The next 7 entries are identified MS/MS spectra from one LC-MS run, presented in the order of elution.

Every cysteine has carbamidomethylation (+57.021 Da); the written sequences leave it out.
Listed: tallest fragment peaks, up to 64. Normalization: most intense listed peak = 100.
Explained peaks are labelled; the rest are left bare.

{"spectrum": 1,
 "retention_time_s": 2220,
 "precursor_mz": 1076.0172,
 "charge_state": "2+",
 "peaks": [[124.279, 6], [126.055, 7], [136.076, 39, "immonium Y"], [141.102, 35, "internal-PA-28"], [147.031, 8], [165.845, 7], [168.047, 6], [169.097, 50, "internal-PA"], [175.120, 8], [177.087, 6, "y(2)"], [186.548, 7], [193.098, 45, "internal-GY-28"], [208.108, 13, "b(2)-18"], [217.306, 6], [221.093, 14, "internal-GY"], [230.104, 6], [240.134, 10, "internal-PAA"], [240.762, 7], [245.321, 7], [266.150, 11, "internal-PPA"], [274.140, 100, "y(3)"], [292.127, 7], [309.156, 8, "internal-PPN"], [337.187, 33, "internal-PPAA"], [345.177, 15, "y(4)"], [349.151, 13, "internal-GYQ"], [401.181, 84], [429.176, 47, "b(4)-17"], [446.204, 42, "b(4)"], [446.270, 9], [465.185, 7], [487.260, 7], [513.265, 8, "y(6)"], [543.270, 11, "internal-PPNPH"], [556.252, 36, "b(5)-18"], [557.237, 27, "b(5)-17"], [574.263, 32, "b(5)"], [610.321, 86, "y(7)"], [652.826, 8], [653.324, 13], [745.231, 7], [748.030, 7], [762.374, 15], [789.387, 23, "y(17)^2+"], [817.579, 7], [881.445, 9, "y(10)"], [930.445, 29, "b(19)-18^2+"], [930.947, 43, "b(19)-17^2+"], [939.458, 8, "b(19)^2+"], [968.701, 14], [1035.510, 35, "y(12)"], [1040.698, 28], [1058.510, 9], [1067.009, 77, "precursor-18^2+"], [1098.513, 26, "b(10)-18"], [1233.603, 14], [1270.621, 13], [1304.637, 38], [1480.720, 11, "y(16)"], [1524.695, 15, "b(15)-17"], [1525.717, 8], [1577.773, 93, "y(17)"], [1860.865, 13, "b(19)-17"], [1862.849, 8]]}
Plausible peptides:
  QPGYQPPNPHPGPSSPPAAPAS	0.90
Elemental formula: C96H139N27O30
Organism: Homo sapiens
Neutral mass: 2150.020 Da

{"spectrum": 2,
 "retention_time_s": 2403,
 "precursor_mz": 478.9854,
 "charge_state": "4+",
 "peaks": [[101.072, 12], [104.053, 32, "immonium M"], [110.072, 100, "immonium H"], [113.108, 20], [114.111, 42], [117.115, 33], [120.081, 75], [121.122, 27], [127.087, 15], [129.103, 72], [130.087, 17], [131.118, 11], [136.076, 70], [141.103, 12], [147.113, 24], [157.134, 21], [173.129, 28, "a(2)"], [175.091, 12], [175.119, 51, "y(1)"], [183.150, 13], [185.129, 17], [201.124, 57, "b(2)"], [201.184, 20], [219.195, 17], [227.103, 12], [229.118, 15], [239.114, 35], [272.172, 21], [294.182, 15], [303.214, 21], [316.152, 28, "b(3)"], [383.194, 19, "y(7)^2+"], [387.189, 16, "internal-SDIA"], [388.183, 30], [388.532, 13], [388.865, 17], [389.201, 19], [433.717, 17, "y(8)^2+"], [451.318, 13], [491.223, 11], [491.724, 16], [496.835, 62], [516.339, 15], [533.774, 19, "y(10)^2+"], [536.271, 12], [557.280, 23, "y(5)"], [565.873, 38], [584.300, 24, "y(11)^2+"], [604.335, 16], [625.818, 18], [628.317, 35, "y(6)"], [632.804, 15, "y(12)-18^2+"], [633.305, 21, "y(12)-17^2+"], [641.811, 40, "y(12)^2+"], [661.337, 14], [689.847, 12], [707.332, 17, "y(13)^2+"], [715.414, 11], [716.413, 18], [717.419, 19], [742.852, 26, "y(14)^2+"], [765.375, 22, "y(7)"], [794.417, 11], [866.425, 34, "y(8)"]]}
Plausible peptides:
  LSDIAMDTTVTHATSHGR	0.99
Elemental formula: C78H129N25O29S
Organism: Homo sapiens
Neutral mass: 1911.912 Da

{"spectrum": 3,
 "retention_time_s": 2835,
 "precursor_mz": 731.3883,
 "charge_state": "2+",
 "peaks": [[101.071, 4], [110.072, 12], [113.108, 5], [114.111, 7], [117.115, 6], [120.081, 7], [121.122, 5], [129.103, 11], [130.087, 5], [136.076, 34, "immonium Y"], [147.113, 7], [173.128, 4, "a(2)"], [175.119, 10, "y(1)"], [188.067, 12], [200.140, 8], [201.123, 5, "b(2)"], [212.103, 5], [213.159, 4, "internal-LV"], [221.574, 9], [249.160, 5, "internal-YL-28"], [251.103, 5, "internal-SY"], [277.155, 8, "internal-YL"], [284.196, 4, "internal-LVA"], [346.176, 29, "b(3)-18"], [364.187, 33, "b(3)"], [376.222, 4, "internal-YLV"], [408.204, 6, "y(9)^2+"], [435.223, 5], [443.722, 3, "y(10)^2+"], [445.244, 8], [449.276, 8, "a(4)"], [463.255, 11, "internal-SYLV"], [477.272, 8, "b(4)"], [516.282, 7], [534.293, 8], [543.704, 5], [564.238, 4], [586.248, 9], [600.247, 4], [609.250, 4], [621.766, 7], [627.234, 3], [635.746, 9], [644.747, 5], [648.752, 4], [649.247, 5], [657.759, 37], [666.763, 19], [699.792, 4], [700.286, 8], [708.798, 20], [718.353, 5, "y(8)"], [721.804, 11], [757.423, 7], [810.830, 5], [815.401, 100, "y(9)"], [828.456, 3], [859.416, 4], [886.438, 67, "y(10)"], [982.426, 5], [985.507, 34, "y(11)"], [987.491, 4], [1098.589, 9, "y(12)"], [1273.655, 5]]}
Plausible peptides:
  ISYLVAPGSASGPSR	0.99
Elemental formula: C64H104N18O21
Organism: Homo sapiens
Neutral mass: 1460.762 Da

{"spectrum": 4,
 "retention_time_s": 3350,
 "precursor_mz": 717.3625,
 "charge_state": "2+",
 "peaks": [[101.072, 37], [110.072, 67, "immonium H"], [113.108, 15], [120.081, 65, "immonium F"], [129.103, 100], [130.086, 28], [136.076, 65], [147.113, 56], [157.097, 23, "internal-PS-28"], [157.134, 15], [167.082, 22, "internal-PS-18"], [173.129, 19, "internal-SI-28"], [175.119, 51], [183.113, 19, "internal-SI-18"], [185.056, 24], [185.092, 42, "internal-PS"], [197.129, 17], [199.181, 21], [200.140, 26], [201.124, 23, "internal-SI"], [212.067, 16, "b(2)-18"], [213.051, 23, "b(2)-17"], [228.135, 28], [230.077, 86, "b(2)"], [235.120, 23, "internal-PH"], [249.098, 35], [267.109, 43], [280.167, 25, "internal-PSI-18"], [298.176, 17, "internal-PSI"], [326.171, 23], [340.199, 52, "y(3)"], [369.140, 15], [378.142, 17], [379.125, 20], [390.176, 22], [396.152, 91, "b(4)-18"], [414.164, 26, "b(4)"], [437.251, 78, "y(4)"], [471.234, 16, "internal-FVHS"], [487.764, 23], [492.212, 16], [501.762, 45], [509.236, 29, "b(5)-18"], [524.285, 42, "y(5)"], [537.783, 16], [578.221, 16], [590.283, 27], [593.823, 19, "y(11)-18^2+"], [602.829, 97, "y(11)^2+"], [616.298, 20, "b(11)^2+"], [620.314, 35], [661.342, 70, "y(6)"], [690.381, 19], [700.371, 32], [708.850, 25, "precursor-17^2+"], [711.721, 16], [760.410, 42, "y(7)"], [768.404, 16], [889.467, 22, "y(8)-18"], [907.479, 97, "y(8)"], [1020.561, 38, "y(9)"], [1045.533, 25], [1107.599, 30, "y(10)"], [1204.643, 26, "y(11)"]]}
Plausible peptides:
  DNPSIFVHSPHAL	0.99
Elemental formula: C65H96N18O19
Organism: Homo sapiens
Neutral mass: 1432.710 Da

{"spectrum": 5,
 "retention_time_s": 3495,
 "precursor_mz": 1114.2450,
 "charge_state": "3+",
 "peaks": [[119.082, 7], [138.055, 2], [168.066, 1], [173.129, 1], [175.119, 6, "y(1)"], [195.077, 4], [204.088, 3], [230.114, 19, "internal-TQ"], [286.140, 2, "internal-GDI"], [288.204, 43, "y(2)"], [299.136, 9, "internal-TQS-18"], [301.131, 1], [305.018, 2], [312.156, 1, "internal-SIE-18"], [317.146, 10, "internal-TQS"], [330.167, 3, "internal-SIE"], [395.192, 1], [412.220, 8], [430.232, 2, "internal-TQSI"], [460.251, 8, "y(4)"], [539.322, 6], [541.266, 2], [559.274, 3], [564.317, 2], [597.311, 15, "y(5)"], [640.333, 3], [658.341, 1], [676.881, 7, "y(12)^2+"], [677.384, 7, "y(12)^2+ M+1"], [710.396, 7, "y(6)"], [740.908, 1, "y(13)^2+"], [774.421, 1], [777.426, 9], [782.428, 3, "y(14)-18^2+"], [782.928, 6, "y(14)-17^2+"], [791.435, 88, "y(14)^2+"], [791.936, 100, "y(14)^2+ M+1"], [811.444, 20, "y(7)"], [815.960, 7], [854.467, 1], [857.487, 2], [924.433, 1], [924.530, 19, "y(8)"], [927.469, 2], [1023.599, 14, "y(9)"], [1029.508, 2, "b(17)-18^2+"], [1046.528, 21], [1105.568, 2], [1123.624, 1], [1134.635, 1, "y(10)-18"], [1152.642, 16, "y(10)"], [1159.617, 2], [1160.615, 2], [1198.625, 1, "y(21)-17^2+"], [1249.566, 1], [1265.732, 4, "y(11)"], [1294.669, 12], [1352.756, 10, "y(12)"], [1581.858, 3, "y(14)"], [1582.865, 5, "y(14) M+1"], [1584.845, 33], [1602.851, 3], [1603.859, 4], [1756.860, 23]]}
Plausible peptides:
  [Carbamyl]-LDWISRNLYSTNPRTQSIEVLTLHGDIR	0.90
Elemental formula: C146H234N44O46
Organism: Homo sapiens
Neutral mass: 3339.713 Da

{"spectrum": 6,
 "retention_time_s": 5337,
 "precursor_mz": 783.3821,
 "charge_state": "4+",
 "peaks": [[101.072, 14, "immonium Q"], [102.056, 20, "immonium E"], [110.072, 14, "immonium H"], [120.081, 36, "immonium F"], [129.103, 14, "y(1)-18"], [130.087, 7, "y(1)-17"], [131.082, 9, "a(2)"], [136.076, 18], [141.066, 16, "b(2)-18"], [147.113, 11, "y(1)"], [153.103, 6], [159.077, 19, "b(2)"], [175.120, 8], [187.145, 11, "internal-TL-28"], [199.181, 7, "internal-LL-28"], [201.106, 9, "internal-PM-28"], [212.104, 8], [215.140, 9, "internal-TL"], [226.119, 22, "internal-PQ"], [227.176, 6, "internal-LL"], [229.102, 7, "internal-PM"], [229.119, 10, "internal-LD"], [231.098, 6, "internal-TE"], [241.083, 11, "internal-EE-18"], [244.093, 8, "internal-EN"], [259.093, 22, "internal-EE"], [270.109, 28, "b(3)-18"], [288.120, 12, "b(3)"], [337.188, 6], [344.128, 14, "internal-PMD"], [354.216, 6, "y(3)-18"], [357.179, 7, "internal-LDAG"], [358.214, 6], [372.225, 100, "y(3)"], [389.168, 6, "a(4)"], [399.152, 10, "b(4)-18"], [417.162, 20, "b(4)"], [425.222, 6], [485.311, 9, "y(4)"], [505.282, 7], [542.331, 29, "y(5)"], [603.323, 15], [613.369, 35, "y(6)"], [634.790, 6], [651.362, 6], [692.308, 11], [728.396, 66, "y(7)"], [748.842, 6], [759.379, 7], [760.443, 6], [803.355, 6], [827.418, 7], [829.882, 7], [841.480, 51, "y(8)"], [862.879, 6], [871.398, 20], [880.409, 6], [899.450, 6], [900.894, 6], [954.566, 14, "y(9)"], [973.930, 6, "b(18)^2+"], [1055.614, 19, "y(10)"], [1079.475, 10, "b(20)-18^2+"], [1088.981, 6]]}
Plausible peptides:
  GTEEPMDTTSAVIHSENFQTLLDAGLPQK via the M+1 peak	0.90
Elemental formula: C134H213N35O49S
Organism: Homo sapiens
Neutral mass: 3129.499 Da (M+1 peak)

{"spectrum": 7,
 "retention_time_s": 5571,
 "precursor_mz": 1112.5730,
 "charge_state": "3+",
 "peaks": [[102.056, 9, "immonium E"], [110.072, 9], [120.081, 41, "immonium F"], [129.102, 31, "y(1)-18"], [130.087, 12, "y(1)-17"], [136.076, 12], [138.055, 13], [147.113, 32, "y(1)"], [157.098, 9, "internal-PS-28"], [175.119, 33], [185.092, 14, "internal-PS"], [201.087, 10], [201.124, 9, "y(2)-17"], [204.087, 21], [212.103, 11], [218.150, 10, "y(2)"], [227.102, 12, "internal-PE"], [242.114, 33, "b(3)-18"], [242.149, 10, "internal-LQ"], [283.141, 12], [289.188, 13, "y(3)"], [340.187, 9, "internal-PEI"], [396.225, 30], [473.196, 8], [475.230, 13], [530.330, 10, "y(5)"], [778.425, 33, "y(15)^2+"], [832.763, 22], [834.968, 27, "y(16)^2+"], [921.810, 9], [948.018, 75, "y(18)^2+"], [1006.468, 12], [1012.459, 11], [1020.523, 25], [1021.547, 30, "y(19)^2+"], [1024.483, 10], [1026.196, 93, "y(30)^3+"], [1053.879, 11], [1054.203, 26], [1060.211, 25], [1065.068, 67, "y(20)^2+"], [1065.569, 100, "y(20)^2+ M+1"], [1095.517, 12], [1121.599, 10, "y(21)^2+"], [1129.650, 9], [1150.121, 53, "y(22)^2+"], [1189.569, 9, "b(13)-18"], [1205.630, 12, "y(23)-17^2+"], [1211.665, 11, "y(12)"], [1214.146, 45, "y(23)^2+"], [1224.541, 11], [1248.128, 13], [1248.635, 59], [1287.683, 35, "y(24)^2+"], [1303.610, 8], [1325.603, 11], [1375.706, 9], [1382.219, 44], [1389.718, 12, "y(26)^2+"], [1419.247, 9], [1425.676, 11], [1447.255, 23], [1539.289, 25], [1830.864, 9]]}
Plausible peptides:
  GTTPSGGGFFQGISFPEISTRPPLGSTELQAAK	0.90
Elemental formula: C149H231N39O48
Organism: Homo sapiens
Neutral mass: 3334.697 Da

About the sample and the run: The sample was prepared from Homo sapiens. Sample details: material: kidney tissue; method: LC-MS/MS, Q Exactive HF. Peptide fragmentation: HCD.